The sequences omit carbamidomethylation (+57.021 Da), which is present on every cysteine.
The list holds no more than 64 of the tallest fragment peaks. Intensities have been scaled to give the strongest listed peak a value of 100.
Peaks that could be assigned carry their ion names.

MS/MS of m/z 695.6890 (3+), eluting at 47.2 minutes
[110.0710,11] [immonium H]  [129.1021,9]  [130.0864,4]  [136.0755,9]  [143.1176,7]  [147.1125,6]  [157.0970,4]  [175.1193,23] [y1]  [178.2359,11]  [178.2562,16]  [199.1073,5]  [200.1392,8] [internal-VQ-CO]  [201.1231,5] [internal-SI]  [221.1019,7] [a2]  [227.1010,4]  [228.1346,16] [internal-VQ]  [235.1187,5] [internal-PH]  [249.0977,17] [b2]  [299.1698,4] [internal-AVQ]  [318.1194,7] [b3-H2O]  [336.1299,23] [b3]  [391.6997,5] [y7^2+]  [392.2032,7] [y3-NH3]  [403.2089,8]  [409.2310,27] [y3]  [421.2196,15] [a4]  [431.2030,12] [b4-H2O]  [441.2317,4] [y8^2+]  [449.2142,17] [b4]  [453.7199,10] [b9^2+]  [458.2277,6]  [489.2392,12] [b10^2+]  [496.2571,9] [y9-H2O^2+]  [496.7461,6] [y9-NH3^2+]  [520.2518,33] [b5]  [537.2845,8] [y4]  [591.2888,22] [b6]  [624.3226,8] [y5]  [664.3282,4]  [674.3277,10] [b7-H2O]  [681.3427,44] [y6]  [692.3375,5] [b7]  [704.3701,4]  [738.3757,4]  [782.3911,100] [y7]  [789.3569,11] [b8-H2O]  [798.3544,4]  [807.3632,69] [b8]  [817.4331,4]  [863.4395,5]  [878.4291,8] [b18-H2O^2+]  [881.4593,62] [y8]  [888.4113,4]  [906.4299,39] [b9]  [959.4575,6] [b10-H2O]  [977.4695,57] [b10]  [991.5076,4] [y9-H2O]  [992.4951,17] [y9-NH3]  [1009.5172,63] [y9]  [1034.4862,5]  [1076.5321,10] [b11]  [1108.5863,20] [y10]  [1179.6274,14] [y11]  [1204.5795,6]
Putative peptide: (pyro)-QHSIAATDVAVQVTGSQPHR (99%)
Molecular formula: C88H141N29O30
Mass error: +2.5 ppm
Intensity explained: 87%
Protein: Pyridinium-3,5-bisthiocarboxylic acid mononucleotide nickel insertion protein (larC, Q2RFJ5)
Residues: 52-71
Observed mass: 2084.045 Da
Order taken from the database: Q1-H2, P18-H19

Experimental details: The origin of the sample is Moorella thermoacetica ATCC 39073. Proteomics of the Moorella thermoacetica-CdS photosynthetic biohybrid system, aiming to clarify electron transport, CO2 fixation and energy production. The sample: strain: ATCC 39073. The protease here was trypsin. Mass spectrometer Orbitrap Fusion Lumos, fragmentation HCD.